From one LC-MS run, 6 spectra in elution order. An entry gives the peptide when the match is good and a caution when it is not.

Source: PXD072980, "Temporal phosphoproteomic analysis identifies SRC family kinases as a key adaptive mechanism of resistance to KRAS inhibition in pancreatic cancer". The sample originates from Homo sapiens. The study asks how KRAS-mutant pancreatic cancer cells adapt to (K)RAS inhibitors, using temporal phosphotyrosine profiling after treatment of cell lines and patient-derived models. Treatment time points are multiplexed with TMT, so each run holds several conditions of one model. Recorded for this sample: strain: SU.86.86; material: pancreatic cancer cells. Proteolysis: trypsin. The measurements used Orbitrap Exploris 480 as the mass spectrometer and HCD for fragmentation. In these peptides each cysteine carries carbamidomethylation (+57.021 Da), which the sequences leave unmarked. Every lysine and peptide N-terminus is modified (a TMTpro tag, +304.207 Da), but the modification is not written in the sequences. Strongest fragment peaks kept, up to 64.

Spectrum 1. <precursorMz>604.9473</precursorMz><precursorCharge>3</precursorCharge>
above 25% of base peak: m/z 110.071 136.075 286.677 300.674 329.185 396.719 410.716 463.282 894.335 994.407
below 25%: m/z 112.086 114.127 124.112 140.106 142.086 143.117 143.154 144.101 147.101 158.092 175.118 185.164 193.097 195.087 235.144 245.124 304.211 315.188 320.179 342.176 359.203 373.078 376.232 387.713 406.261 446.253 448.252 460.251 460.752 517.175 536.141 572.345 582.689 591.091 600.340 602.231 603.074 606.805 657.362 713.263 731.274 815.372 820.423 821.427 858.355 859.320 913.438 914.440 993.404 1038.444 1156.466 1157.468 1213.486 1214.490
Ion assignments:
m/z 175.118: y1
m/z 359.203: y3
m/z 602.231: y4
m/z 731.274: y5
m/z 894.335: y6
m/z 993.404: y7
m/z 1156.466: y8
m/z 1213.486: y9
m/z 406.261: b1
m/z 463.282: b2
m/z 600.340: b3
m/z 300.674: b3²⁺
m/z 657.362: b4
m/z 329.185: b4²⁺
m/z 820.423: b5
m/z 410.716: b5²⁺
m/z 460.251: b6²⁺
m/z 158.092: y1-NH3
m/z 245.124: y2-NH3
m/z 342.176: y3-NH3
m/z 713.263: y5-H2O
m/z 320.179: b4-H2O²⁺
m/z 572.345: a3
m/z 195.087: internal-GH
m/z 373.078: internal-EY[Phospho]
m/z 536.141: internal-YEY[Phospho]
m/z 110.071: imm(H)
m/z 112.086: imm(R-NH3)
m/z 136.075: imm(Y)
m/z 994.407: y7 M+1
Call: TGHGYVYEY[Phospho]PSR
Match probability: 99%
Close rivals: none
Chemical formula: C73[13C]7H115N18[15N]2O26P
Error: -0.2 ppm
Organism: Homo sapiens

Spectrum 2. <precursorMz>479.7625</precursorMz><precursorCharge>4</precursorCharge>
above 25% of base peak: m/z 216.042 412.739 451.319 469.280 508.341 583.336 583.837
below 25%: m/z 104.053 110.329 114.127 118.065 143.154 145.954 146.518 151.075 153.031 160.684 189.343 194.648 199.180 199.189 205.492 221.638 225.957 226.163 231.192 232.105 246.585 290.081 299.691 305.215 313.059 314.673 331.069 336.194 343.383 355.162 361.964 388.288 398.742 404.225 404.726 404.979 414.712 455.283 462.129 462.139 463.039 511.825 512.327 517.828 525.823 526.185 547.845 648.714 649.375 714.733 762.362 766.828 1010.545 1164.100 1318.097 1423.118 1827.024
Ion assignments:
m/z 451.319: y1
m/z 226.163: y1²⁺
m/z 508.341: y2
m/z 221.638: b1²⁺
m/z 299.691: b2²⁺
m/z 412.739: b4²⁺
m/z 469.280: b5²⁺
m/z 525.823: b6²⁺
m/z 583.336: b7²⁺
m/z 404.225: b4-NH3²⁺
m/z 216.042: imm(Y(ph))
m/z 305.215: tag ion
m/z 583.837: b7²⁺ M+1
Call: HRPELIDY[Phospho]GK
Match probability: 99%
Close rivals: none
Chemical formula: C71[13C]14H137N18[15N]4O25P
Error: -0.3 ppm
Organism: Homo sapiens

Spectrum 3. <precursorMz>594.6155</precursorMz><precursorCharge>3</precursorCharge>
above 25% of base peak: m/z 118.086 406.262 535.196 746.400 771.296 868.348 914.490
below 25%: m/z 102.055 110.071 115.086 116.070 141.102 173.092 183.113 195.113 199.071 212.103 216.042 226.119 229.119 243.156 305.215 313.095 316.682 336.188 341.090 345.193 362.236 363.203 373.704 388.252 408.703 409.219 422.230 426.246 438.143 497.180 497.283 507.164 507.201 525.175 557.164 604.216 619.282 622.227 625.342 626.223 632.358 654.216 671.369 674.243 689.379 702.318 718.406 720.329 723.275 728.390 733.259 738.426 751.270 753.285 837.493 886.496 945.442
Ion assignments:
m/z 118.086: y1
m/z 674.243: y5
m/z 771.296: y6
m/z 868.348: y7
m/z 406.262: b1
m/z 632.358: b3
m/z 689.379: b4
m/z 746.400: b5
m/z 914.490: b7
m/z 229.119: y2-H2O
m/z 753.285: y6-H2O
m/z 671.369: b4-H2O
m/z 728.390: b5-H2O
m/z 718.406: a5
m/z 886.496: a7
m/z 195.113: internal-PP
m/z 212.103: internal-GGP
m/z 226.119: internal-GPA
m/z 313.095: internal-PY[Phospho]-CO
m/z 341.090: internal-PY[Phospho]
m/z 363.203: internal-PAPP
m/z 438.143: internal-PPY[Phospho]
m/z 525.175: internal-PPY[Phospho]S
m/z 535.196: internal-PPPY[Phospho]
m/z 557.164: internal-PY[Phospho]SE
m/z 622.227: internal-PPPY[Phospho]S
m/z 654.216: internal-PPY[Phospho]SE
m/z 751.270: internal-PPPY[Phospho]SE
m/z 102.055: imm(E)
m/z 216.042: imm(Y(ph))
m/z 305.215: tag ion
Call: TPEGGPAPPPY[Phospho]SEV
Match probability: 98%
Close rivals: none
Chemical formula: C71[13C]7H118N15[15N]2O28P
Error: +0.1 ppm
Organism: Homo sapiens

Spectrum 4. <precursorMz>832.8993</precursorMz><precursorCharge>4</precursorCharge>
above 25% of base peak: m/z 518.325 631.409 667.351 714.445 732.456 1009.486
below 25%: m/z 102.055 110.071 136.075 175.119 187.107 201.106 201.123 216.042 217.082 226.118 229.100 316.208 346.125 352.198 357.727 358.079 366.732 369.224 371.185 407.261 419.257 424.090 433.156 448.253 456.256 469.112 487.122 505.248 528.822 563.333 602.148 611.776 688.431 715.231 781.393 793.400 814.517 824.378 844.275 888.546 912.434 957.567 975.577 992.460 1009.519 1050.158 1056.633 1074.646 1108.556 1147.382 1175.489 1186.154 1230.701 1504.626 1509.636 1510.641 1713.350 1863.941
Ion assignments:
m/z 175.119: y1
m/z 369.224: y3
m/z 456.256: y4
m/z 667.351: y6
m/z 781.393: y7
m/z 912.434: y8
m/z 1009.486: y9
m/z 505.248: y9²⁺
m/z 1108.556: y10
m/z 419.257: b1
m/z 518.325: b2
m/z 631.409: b3
m/z 732.456: b4
m/z 888.546: b6
m/z 975.577: b7
m/z 1074.646: b8
m/z 1863.941: b15
m/z 352.198: y3-NH3
m/z 992.460: y9-NH3
m/z 714.445: b4-H2O
m/z 957.567: b7-H2O
m/z 1056.633: b8-H2O
m/z 1230.701: b10-H2O
m/z 187.107: internal-SV
m/z 201.106: internal-PM-CO
m/z 201.123: internal-TV
m/z 217.082: internal-SE
m/z 229.100: internal-PM
m/z 346.125: internal-SEE
m/z 358.079: internal-NY[Phospho]
m/z 433.156: internal-SSEE
m/z 469.112: internal-ENY[Phospho]-H2O
m/z 487.122: internal-ENY[Phospho]
m/z 602.148: internal-DENY[Phospho]
m/z 102.055: imm(E)
m/z 136.075: imm(Y)
m/z 216.042: imm(Y(ph))
Call: NVLTVGSVSSEELDENY[Phospho]VPMNPNSPPR
Match probability: 75%
Close rivals: NVLTVGSVSS[Phospho]EELDENYVPMNPNSPPR (confidence 15%); NVLTVGSVS[Phospho]SEELDENYVPMNPNSPPR (confidence 10%)
Too few site-determining ions to place the modification firmly.
Organism: Homo sapiens

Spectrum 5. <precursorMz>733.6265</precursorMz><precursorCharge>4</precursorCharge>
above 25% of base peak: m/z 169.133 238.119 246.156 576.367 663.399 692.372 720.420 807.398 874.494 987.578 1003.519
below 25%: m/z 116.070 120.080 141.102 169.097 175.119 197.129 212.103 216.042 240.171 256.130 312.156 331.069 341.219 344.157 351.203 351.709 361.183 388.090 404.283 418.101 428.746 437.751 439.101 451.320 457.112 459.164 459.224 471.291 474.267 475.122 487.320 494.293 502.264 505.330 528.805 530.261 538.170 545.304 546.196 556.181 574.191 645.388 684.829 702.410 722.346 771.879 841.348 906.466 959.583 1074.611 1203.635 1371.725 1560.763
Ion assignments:
m/z 175.119: y1
m/z 246.156: y2
m/z 361.183: y3
m/z 474.267: y4
m/z 545.304: y5
m/z 692.372: y6
m/z 807.398: y7
m/z 906.466: y8
m/z 1003.519: y9
m/z 502.264: y9²⁺
m/z 1203.635: y11
m/z 1371.725: y13
m/z 404.283: b1
m/z 505.330: b2
m/z 576.367: b3
m/z 663.399: b4
m/z 720.420: b5
m/z 874.494: b7
m/z 987.578: b8
m/z 1074.611: b9
m/z 1560.763: b13
m/z 344.157: y3-NH3
m/z 487.320: b2-H2O
m/z 645.388: b4-H2O
m/z 702.410: b5-H2O
m/z 959.583: a8
m/z 141.102: internal-PA-CO
m/z 169.097: internal-PA
m/z 169.133: internal-VP-CO
m/z 197.129: internal-VP
m/z 212.103: internal-GPG
m/z 238.119: internal-PAS-H2O
m/z 256.130: internal-PAS
m/z 312.156: internal-PVD
m/z 331.069: internal-SY[Phospho]
m/z 388.090: internal-SY[Phospho]G
m/z 418.101: internal-SSY[Phospho]
m/z 459.224: internal-PVDF
m/z 475.122: internal-SSY[Phospho]G
m/z 530.261: internal-PVDFA
m/z 120.080: imm(F)
m/z 216.042: imm(Y(ph))
Call: VTASGPGLSSY[Phospho]GVPASLPVDFAIDAR
Match probability: 85%
Close rivals: VTASGPGLSS[Phospho]YGVPASLPVDFAIDAR (confidence 15%)
Too few site-determining ions to place the modification firmly.
Chemical formula: C122[13C]7H205N30[15N]2O43P
Error: +0.6 ppm
Organism: Homo sapiens

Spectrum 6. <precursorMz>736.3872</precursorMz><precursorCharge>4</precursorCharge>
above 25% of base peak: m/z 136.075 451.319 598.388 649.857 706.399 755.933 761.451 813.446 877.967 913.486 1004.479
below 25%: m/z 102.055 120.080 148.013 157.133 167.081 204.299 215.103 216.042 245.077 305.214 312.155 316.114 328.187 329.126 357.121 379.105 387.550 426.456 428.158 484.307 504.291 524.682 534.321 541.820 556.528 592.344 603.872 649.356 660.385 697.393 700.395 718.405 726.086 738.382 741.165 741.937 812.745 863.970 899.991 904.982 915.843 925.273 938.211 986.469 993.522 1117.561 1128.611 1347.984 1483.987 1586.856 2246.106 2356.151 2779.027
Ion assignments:
m/z 451.319: y1
m/z 598.388: y2
m/z 761.451: y3
m/z 1004.479: y4
m/z 1117.561: y5
m/z 484.307: b3²⁺
m/z 541.820: b4²⁺
m/z 592.344: b5²⁺
m/z 649.857: b6²⁺
m/z 706.399: b7²⁺
m/z 755.933: b8²⁺
m/z 813.446: b9²⁺
m/z 877.967: b10²⁺
m/z 913.486: b11²⁺
m/z 986.469: y4-H2O
m/z 697.393: b7-H2O²⁺
m/z 215.103: internal-VD
m/z 245.077: internal-DE
m/z 316.114: internal-DEA
m/z 328.187: internal-DIV
m/z 329.126: internal-IY[Phospho]-CO
m/z 357.121: internal-IY[Phospho]
m/z 428.158: internal-AIY[Phospho]
m/z 102.055: imm(E)
m/z 120.080: imm(F)
m/z 136.075: imm(Y)
m/z 216.042: imm(Y(ph))
m/z 305.214: tag ion
Call: ETKDTDIVDEAIY[Phospho]YFK
Match probability: 98%
Close rivals: none
Chemical formula: C113[13C]21H208N21[15N]6O43P
Error: +0.5 ppm
Organism: Homo sapiens